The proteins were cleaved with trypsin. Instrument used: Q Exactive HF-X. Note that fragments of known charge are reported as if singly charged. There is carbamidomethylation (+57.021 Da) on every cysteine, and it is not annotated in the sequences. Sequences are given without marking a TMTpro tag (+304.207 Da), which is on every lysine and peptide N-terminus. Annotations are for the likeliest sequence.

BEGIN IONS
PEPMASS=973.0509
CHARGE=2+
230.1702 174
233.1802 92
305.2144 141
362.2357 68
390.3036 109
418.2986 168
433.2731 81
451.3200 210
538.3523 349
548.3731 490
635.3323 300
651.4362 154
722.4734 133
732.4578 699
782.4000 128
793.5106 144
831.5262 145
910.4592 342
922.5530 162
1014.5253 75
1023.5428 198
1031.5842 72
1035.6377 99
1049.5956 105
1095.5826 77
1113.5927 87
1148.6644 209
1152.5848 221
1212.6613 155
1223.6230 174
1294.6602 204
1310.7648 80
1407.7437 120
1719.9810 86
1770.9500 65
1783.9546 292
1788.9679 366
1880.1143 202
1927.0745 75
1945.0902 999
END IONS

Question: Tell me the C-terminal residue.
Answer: That is lysine (K).

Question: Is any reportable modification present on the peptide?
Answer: No modification to report.

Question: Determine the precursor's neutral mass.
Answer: Take the m/z, subtract 1.00728, multiply what remains by 2, and you get 1944.087 Da.

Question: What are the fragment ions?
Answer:
y1 +K	451.32
y2 +S	538.35
y3 +I	651.44
y4 +A	722.47
y5 +A	793.51
y6 +E	922.55
y7 +I	1035.64
y9 +FQ	1310.76
b1 +G	362.24
b2 +A	433.27
b4 +SD	635.33
b5 +F	782.40
b6 +Q	910.46
b7 +I	1023.54
b8 +E	1152.58
b9 +A	1223.62
b10 +A	1294.66
b11 +I	1407.74
p	1945.09
whole tag	305.21

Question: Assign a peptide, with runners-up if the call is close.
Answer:
#1 GASDFQIEAAISK (0.99)

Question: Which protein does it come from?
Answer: Very long-chain specific acyl-CoA dehydrogenase, mitochondrial (ACADVL, A0A9F2RBI8), residues 420 to 432.

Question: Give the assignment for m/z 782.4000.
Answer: The signal at m/z 782.4000 corresponds to b5, namely the first 5 residues (GASDF), charge 1+.

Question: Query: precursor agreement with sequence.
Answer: The m/z calculates to 973.0479, so the error is +3.0 ppm.

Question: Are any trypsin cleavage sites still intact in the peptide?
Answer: No missed cleavages.